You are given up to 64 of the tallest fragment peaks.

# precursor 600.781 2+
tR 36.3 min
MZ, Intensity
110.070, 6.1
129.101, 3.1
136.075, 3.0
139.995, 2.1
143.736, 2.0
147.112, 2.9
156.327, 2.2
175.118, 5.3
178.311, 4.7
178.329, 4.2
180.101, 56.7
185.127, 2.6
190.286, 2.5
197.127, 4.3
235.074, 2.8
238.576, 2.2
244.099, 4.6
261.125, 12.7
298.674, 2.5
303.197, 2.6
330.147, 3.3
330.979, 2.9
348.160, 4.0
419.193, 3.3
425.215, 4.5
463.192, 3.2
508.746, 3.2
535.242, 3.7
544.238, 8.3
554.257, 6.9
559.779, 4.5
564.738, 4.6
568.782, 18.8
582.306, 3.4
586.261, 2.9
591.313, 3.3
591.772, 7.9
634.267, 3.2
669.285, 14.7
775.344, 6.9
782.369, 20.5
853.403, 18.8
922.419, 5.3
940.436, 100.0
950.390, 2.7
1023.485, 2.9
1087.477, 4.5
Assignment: LM(ox)SALDESYR (confident, 99%)
Elemental formula: C50H81N13O19S | Intensity explained: 64% | Bonds covered: 8 of 9 | Residues the ladder does not order: S8-Y9
Interpreted peaks: 136.075 imm. Y, 175.118 y1, 185.127 internal AL, 197.127 b2-CH4SO, 235.074 internal M(ox)S, 261.125 b2, 330.147 b3-H2O, 348.160 b3, 419.193 b4, 425.215 y3, 535.242 y9-H2O²⁺, 544.238 y9²⁺, 554.257 y4, 568.782 prec-CH4SO²⁺, 591.772 prec-H2O²⁺, 669.285 y5, 782.369 y6, 853.403 y7, 922.419 y8-H2O, 940.436 y8, 1087.477 y9

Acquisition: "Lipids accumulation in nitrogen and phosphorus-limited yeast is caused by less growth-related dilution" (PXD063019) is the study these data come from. Organisms in this study: Yarrowia lipolytica and Rhodotorula toruloides. Sample details: strain: IFO0880; material: cells; method: label-free data-dependent acquisition, Orbitrap Fusion Lumos. The proteins were cleaved with trypsin. How were the ions fragmented? By HCD.